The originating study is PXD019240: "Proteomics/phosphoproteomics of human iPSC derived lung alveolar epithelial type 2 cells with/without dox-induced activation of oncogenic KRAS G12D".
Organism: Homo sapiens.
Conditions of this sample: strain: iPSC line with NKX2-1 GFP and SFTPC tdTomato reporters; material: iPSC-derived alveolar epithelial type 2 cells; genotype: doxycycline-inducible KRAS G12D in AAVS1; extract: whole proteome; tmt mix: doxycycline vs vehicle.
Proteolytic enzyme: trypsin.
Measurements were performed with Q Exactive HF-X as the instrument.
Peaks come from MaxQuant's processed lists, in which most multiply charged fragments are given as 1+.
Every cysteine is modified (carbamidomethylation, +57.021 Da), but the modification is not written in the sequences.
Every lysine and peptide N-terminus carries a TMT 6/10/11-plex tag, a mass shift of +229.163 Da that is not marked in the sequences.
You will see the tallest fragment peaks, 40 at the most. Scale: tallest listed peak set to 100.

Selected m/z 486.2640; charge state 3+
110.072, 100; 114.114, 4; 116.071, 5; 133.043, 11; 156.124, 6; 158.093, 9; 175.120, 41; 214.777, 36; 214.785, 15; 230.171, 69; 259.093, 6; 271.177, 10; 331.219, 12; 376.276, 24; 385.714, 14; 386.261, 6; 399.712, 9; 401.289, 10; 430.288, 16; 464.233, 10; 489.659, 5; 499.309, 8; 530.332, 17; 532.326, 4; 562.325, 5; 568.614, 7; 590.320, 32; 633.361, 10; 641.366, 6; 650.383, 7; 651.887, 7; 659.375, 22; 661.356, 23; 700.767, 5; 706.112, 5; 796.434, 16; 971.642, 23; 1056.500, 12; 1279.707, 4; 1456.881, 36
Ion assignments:
175.120: y1 +R
401.289: y3 +LL
530.332: y4 +E
659.375: y5 +E
796.434: y6 +H
331.219: b1 +T
430.288: b2 +V
590.320: b3 +C
661.356: b4 +A
399.712: b5^2 +H
464.233: b6^2 +E
1056.500: b7 +E
158.093: y1-17
271.177: y2-17
641.366: y5-18
562.325: a3
633.361: a4
259.093: internal-EE
110.072: imm(H)
133.043: imm(C(cam))
230.171: whole tag
Proposed sequence: TVCAHEELLR
Estimated probability: 0.99
Modifications: only the fixed ones
Molecular formula: C59[13C]4H106N17[15N]O19S
Share of listed intensity explained: 67%
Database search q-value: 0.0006
Protein: Microfibrillar-associated protein 2 (MFAP2, P55001)
Position in protein: 140-149
Species: Homo sapiens
Observed mass: 1455.770 Da
Residues whose order the peaks leave open: none